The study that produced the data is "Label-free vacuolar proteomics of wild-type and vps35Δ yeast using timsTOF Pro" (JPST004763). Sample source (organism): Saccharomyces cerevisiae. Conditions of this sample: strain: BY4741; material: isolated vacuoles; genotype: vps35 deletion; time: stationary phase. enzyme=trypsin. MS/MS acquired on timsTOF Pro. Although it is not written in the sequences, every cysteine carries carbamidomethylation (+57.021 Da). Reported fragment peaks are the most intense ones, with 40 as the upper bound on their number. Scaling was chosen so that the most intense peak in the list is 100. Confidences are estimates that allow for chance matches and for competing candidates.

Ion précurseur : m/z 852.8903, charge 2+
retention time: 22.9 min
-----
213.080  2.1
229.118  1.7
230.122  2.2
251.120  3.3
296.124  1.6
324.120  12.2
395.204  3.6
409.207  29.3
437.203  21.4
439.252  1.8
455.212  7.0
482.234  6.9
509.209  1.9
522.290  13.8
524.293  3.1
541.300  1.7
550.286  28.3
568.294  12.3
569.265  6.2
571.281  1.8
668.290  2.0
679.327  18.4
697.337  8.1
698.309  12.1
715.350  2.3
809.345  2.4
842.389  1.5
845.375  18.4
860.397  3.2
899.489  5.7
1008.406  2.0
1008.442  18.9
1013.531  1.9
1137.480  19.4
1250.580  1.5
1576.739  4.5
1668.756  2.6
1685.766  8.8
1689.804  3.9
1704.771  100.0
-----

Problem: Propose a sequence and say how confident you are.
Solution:
#1 EPDLIEYFESSGYR (firm, 99%)

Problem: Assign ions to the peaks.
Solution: 395.204 is y3+, 482.234 is y4+, 569.265 is y5+, 698.309 is y6+, 845.375 is y7+, 1008.442 is y8+, 1137.480 is y9+, 455.212 is b4+, 568.294 is b5+, 697.337 is b6+, 860.397 is b7+, 324.120 is b3-H2O+, 437.203 is b4-H2O+, 550.286 is b5-H2O+, 679.327 is b6-H2O+, 842.389 is b7-H2O+, 1704.771 is parent+, 229.118 is internal DL, 439.252 is internal PDLI

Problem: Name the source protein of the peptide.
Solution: Vacuolar protein sorting/targeting protein VPS10 (PEP1, P32319), residues 1343 to 1356.

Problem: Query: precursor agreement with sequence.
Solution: Since the calculated m/z is 852.8912, the error works out to -1.1 ppm.

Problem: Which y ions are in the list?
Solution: y3, y4, y5, y6, y7, y8 and y9.